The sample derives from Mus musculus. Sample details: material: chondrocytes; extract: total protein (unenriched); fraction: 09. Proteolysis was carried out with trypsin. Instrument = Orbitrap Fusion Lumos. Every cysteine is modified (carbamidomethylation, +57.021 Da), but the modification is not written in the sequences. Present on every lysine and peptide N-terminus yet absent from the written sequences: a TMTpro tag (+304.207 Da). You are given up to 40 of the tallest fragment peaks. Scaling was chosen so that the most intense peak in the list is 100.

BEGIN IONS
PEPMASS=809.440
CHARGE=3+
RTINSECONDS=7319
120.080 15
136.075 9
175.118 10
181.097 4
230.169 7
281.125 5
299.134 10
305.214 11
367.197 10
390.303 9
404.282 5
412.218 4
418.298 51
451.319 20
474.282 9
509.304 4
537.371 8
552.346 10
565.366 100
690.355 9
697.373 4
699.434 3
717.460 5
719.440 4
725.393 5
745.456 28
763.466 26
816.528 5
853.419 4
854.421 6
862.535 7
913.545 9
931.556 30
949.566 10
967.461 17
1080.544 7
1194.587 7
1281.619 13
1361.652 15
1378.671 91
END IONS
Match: LFPTVSVPSNLNYSEWLR
Conf.: 99%
Modifications: only the fixed ones
Calculated mass: 2425.2966 Da
Matched intensity: 84%
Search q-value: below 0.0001
Neutral mass: 2425.298 Da
Residues whose order the peaks leave open: P3-T4, S14-E15, W16-L17
Explained peaks: 175.118 y1 | 474.282 y3 | 690.355 y5 | 853.419 y6 | 967.461 y7 | 1080.544 y8 | 1194.587 y9 | 1281.619 y10 | 1378.671 y11 | 418.298 b1 | 565.366 b2 | 763.466 b4 | 862.535 b5 | 949.566 b6 | 1361.652 y11-NH3 | 745.456 b4-H2O | 931.556 b6-H2O | 390.303 a1 | 537.371 a2 | 281.125 PSN-H2O internal | 299.134 PSN internal | 412.218 PSNL internal | 120.080 immonium F | 136.075 immonium Y | 305.214 whole tag